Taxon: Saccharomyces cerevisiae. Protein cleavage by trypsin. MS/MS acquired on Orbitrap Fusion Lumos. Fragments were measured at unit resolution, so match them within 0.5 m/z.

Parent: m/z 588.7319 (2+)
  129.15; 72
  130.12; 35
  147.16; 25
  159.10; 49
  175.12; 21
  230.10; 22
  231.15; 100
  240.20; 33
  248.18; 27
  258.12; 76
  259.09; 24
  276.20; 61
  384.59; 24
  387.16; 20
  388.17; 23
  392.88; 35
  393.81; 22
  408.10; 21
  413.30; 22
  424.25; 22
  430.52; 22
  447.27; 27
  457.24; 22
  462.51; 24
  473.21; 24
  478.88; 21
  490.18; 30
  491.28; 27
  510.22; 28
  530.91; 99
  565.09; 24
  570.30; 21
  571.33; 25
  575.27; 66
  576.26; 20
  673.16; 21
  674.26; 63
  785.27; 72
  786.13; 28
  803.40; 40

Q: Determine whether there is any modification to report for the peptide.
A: Yes - phosphorylation on S5.

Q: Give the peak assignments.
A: 147.16 (y_1), 673.16 (y_5), 129.15 (y_1-18), 575.27 (y_5-98), 674.26 (y_6-98), 258.12 (b_2-18), 387.16 (b_3-18), 388.17 (b_3-17), 248.18 (a_2), 276.20 (y_2 or b_2), 803.40 (y_7-98 or b_7-98), 576.26 (y_5-98+i)

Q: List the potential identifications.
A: QFEVS[Phospho]DDEK (very high)